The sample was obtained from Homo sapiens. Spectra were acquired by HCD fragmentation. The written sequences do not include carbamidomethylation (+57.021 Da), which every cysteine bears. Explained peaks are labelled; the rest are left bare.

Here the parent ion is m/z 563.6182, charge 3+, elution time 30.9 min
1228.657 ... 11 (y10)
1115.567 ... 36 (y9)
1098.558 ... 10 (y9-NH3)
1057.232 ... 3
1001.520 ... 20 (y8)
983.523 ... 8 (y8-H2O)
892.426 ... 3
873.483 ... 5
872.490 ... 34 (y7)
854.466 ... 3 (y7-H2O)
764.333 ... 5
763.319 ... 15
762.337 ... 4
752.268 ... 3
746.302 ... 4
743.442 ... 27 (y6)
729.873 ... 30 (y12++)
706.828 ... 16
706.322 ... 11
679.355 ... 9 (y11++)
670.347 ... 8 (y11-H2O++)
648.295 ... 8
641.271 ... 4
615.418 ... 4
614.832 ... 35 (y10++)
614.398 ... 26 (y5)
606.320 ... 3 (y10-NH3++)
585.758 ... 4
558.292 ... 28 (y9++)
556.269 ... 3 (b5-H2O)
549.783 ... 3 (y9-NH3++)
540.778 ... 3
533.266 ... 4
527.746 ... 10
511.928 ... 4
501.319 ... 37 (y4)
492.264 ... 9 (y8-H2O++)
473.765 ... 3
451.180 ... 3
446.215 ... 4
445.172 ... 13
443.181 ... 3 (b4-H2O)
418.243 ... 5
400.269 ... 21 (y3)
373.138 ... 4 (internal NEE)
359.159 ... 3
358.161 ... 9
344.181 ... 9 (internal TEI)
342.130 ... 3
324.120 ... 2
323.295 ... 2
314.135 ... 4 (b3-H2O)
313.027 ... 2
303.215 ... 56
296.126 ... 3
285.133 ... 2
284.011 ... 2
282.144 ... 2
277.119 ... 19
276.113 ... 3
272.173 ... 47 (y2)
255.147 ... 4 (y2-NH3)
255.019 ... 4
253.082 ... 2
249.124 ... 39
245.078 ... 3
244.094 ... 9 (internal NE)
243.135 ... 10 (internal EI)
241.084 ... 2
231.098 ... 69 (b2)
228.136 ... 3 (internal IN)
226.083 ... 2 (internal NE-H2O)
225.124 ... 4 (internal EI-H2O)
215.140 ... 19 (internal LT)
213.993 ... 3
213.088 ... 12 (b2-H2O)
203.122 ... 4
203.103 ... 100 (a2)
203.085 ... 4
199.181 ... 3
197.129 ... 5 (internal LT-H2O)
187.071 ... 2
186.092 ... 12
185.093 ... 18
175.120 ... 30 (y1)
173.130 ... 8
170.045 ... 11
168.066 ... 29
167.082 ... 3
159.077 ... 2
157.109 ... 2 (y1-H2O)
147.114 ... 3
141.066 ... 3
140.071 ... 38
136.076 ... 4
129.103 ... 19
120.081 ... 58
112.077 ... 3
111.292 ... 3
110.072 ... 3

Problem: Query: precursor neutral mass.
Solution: 1687.833 Da, where the mass equals 3 times (m/z − 1.00728).

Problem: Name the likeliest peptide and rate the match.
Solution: TETEINEEELTKPR [confident]

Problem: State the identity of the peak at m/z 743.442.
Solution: The peak at m/z 743.442 comes from y6, that is, the last 6 residues (ELTKPR), charge 1+.

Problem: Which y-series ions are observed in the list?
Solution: y1, y2, y3, y4, y5, y6, y7, y8, y9, y10, y11 and y12.